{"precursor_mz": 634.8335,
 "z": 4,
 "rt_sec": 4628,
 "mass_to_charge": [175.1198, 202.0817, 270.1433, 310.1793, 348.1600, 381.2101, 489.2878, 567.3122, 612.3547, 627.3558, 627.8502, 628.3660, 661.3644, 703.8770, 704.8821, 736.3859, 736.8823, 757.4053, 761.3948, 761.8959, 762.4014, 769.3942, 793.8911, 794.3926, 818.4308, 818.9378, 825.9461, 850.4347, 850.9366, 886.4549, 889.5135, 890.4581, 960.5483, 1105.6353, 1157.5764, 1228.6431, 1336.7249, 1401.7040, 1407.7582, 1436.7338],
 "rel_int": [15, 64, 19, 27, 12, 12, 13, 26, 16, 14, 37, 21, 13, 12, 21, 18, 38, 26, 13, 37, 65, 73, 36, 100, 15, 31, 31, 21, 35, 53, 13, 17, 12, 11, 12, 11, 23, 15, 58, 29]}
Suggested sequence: KVTELGEELTDEERNLLSVAYK (fairly high)
Modifications: none | Formula: C110H182N28O40 | Bond coverage: 9 of 21 | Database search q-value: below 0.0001 | Neutral mass: 2535.305 Da
Marked peaks: 310.1793 is y2 | 381.2101 is y3 | 567.3122 is y5 | 661.3644 is y11²⁺ | 1436.7338 is y12 | 769.3942 is y13²⁺ | 825.9461 is y14²⁺ | 890.4581 is y15²⁺ | 628.3660 is b6 | 757.4053 is b7 | 886.4549 is b8 | 889.5135 is y8-H2O

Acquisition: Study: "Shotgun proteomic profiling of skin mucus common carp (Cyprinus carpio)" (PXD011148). Sample source (organism): Cyprinus carpio. Sample conditions: material: skin mucus; treatment: Ichthyophthirius multifiliis exposure by cohabitation; time: 1 day post-exposure; group: exposed 1 day. Protein digestion was performed with trypsin. The instrument in this experiment was TripleTOF 5600.